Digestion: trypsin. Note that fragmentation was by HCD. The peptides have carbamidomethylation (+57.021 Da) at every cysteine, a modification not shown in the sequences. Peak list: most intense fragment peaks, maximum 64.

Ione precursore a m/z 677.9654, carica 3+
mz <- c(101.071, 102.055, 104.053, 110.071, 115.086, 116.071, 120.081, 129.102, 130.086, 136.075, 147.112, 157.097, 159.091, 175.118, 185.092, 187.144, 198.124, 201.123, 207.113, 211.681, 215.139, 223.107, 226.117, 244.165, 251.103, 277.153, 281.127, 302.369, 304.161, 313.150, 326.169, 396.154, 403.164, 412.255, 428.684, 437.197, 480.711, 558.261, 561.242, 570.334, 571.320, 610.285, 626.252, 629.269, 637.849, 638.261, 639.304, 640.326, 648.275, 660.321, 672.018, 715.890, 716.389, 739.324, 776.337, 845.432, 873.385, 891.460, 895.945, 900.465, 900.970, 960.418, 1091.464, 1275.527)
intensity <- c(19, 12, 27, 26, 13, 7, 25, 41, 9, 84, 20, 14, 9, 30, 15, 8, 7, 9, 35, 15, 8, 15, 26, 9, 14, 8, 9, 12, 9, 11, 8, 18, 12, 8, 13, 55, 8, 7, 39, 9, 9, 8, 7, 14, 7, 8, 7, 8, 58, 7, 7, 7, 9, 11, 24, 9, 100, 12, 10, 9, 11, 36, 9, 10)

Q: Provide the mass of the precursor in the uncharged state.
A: Applying (m/z − 1.00728) × 3 yields 2030.874 Da.

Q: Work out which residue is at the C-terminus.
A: R, that is, arginine.

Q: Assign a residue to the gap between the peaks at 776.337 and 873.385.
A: With a residue mass of 97.053, proline (P) matches the gap of 97.048.

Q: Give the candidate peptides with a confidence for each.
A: {"YSYLTEPSMSPQSPCER": "very high, 99%"}

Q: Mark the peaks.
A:
101.07: immonium Q
102.06: immonium E
104.05: immonium M
136.08: immonium Y
157.10: int(PS-CO)
175.12: y1
185.09: int(PS)
187.14: int(LT-CO)
198.12: int(PQ-CO)
215.14: int(LT)
223.11: a2
226.12: int(PQ)
251.10: b2
277.15: int(YL)
281.13: y4²⁺
304.16: y2
313.15: int(SPQ)
396.15: b3-H2O
403.16: int(PSMS)
428.68: y7-NH3²⁺
437.20: y7²⁺
480.71: y8²⁺
561.24: y4
610.29: b5-H2O
629.27: y11-H2O²⁺
648.28: y5
739.32: b6-H2O
776.34: y6
873.39: y7
960.42: y8
1091.46: y9
1275.53: y11

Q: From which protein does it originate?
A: Ankyrin-3 (Ank3, G5E8K5, Mus musculus), residues 1461 to 1477; the same sequence is also encoded elsewhere (other genes: 2).

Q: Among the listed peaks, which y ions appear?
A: y1, y2, y4, y5, y6, y7, y8, y9 and y11.

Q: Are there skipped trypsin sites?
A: None.

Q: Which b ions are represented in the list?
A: b2.